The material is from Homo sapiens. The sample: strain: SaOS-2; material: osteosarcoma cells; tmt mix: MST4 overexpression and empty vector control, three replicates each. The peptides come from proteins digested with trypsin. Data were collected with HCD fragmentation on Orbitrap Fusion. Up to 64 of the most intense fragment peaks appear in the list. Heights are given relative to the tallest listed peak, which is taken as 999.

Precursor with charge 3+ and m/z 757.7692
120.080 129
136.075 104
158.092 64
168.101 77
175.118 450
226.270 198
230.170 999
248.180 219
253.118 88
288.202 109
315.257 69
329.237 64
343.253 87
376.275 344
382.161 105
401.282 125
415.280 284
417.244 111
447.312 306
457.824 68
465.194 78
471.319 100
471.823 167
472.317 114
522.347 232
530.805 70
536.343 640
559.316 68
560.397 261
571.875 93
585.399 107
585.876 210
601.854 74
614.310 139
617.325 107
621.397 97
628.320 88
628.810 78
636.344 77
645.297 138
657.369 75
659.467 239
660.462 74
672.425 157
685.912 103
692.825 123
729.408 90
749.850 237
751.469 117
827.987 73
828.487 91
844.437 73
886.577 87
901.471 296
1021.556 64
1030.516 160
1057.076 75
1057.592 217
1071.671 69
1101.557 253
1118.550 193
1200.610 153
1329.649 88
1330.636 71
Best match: (+229.16)-LK(+229.16)ELEVAEGGK(+42.01)AELER
Confidence in the match: 90%
Other candidates: none close
Formula: C94[13C]8H173N23[15N]2O32 | Precursor error: -1.3 ppm | Share of listed intensity explained: 46% | Cleavages seen: 11 of 15 | Protein: Hsp90 co-chaperone Cdc37 (CDC37, Q16543) | Protein's organism: Homo sapiens
Explained peaks: 158.092 y1-NH3, 175.118 y1, 230.170 tag ion, 315.257 a1, 343.253 b1, 415.280 b3++, 417.244 y3, 471.823 b4++, 536.343 b5++, 585.876 b6++, 617.325 y5, 621.397 b7++, 685.912 b8++, 827.987 b11++, 828.487 b11++ M+1, 844.437 y7, 901.471 y8, 1030.516 y9, 1071.671 b5, 1101.557 y10, 1200.610 y11, 1329.649 y12